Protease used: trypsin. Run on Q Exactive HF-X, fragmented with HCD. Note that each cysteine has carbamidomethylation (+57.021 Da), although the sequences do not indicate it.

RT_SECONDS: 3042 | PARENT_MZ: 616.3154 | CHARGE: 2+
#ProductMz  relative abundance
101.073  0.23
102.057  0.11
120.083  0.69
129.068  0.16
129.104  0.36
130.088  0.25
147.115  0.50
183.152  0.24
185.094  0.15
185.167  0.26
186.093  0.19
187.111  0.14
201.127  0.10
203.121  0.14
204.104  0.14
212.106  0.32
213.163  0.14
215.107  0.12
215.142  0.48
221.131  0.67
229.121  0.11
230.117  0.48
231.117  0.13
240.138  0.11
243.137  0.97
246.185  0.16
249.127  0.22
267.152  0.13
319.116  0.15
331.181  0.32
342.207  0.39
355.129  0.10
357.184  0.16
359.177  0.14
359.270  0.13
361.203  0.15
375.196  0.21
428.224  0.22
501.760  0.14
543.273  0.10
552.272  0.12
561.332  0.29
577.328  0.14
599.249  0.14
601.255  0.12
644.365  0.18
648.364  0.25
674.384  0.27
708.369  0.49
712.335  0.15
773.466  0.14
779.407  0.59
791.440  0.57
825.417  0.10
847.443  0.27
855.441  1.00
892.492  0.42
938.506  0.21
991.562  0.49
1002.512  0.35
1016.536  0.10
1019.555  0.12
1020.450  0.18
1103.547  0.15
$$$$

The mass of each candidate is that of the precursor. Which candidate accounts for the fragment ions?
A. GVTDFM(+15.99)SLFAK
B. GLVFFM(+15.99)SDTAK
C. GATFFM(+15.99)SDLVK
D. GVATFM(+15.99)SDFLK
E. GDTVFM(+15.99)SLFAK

GATFFM(+15.99)SDLVK, listed as C.

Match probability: 0.99
Peak identities:
mz,ion
101.073,a2
120.083,imm(F)
129.068,b2
129.104,y1-H2O
130.088,y1-NH3
147.115,y1
212.106,b3-H2O
230.117,b3
231.117,b3 13C
246.185,y2
359.177,b4-H2O
359.270,y3
428.224,y7 2+
501.760,y8 2+
543.273,y9-H2O 2+
561.332,y5
708.369,y6
791.440,y7-CH4SO
855.441,y7
938.506,y8-CH4SO
1002.512,y8